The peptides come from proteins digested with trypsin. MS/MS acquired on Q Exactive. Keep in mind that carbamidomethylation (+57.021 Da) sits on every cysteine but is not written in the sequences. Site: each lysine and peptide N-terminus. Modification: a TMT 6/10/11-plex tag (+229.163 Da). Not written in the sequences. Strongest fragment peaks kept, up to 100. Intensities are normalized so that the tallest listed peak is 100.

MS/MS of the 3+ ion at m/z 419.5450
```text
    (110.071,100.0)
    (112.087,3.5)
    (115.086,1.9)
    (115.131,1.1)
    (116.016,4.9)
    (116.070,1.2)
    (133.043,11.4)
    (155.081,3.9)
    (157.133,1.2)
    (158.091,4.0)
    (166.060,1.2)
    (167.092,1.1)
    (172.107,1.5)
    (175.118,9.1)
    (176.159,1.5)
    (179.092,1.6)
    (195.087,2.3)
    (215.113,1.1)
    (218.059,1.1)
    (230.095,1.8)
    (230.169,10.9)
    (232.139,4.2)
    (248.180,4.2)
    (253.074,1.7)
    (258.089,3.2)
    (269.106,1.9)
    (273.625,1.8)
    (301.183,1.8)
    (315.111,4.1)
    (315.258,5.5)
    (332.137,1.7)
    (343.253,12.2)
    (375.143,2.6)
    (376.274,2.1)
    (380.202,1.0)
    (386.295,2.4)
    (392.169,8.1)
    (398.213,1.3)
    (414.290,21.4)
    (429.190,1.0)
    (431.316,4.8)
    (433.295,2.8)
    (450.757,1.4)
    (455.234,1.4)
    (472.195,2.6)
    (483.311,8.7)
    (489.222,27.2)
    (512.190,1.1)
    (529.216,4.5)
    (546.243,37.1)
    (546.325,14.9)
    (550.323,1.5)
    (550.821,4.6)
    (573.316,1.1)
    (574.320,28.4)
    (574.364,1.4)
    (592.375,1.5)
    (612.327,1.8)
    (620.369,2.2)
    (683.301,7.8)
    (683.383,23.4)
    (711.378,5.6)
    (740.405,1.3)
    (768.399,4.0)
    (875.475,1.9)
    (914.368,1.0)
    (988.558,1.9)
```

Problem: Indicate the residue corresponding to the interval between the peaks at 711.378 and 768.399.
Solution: The residue mass of glycine (G) is 57.021, which matches the gap of 57.021.

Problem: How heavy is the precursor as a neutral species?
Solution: 1255.613 Da, the result of (m/z minus 1.00728) times 3.

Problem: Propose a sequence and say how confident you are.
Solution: IACHGPCGR
Certainty: 99%

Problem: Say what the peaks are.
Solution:
m/z 175.118: y1
m/z 232.139: y2
m/z 392.169: y3
m/z 489.222: y4
m/z 546.243: y5
m/z 273.625: y5++
m/z 683.301: y6
m/z 914.368: y8
m/z 343.253: b1
m/z 414.290: b2
m/z 574.320: b3
m/z 711.378: b4
m/z 768.399: b5
m/z 158.091: y1-NH3
m/z 215.113: y2-NH3
m/z 375.143: y3-NH3
m/z 472.195: y4-NH3
m/z 529.216: y5-NH3
m/z 315.258: a1
m/z 386.295: a2
m/z 546.325: a3
m/z 683.383: a4
m/z 740.405: a5
m/z 155.081: int. GP
m/z 167.092: int. HG-CO
m/z 195.087: int. HG
m/z 218.059: int. CG
m/z 230.095: int. PC-CO
m/z 258.089: int. PC
m/z 315.111: int. GPC
m/z 110.071: immonium H
m/z 112.087: immonium R-NH3
m/z 133.043: immonium C(cam)
m/z 230.169: intact tag

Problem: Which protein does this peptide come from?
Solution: Uncharacterized protein (NEMVEDRAFT_v1g243181, A7S6D7), residues 190 to 198.

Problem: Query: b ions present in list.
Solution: b1, b2, b3, b4 and b5.

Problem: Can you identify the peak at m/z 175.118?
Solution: Assignment for m/z 175.118: y1, i.e. the last residue (R), charge 1+.

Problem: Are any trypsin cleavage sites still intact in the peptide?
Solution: None were missed.